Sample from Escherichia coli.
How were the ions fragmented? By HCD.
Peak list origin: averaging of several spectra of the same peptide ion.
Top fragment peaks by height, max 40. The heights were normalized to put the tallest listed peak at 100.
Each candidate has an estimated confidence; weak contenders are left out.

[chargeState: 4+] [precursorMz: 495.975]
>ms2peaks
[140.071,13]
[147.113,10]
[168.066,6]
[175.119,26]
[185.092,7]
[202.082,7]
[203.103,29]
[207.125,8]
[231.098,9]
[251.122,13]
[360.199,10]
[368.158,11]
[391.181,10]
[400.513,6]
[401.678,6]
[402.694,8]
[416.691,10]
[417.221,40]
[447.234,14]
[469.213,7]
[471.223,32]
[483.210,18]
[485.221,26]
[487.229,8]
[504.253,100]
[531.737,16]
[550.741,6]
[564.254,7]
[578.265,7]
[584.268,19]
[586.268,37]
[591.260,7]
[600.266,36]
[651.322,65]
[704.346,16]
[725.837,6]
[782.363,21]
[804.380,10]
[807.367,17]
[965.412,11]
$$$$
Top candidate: TEHYDRYPHMFSGGQR
Estimated confidence: near certain
Modifications: none | Calculated monoisotopic mass: 1979.8697 Da | Matched intensity: 65% | Source protein: Dipeptide transport ATP-binding protein DppF (dppF, P37313) | Position in protein: 152-167
Peak annotations:
175.119: y1
360.199: y3
417.221: y4
504.253: y5
651.322: y6
782.363: y7
725.837: y12++
807.367: y13++
584.268: y14+++
231.098: b2
368.158: b3
401.678: b6++
965.412: b7
483.210: b7++
531.737: b8++
600.266: b9++
400.513: b9+++
487.229: y5-NH3
591.260: b9-H2O++
203.103: a2
202.082: int. SGG